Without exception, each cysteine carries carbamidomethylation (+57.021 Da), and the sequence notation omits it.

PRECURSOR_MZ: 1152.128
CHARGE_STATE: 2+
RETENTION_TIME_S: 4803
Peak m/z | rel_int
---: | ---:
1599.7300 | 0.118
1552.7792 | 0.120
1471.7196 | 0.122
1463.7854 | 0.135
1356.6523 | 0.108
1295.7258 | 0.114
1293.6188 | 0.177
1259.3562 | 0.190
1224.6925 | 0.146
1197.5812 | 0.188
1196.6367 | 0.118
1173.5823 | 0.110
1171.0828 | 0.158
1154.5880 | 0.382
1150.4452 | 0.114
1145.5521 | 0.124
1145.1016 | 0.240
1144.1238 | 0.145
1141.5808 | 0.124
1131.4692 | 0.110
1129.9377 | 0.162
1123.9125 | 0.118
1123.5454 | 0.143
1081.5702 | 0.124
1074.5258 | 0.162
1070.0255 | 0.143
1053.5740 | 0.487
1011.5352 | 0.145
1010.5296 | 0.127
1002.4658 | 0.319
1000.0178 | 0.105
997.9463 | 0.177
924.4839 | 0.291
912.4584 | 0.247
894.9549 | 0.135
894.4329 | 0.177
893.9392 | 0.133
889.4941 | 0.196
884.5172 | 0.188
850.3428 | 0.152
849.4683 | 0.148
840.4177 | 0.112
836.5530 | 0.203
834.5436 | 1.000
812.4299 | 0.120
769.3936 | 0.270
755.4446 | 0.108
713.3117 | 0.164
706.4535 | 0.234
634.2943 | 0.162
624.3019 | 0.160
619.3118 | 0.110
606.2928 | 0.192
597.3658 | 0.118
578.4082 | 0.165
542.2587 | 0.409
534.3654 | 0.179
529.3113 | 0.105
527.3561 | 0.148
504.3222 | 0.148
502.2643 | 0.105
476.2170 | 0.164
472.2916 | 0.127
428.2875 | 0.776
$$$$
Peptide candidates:
  TPSQQVQAAVADCLPPLVPAIK (confidence 90%)
Modifications: only the fixed ones
Elemental formula: C102H171N27O31S
Share of listed intensity explained: 34%
Measured neutral mass: 2302.241 Da
Order not shown by the fragments: T1-Q5, V6-Q7, A9-V10, D12-L14, P15-L17, P19-K22
Assigned peaks: 428.2875 y(4), 504.3222 internal PPLVP, 527.3561 y(5), 542.2587 b(5), 624.3019 b(6)-NH3, 769.3936 b(7), 812.4299 a(8), 834.5436 y(8), 840.4177 b(8), 894.4329 b(9)-NH3, 1010.5296 b(10), 1011.5352 b(10) M+1, 1053.5740 a(11), 1081.5702 b(11)

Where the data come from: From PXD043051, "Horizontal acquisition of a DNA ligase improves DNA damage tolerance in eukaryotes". The sample comes from Adineta vaga. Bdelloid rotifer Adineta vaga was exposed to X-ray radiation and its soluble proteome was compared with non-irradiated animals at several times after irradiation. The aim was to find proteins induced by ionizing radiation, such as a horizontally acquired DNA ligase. Sample conditions: material: whole animal soluble protein extract. The proteins underwent trypsin digestion. The measurements were made on timsTOF Pro.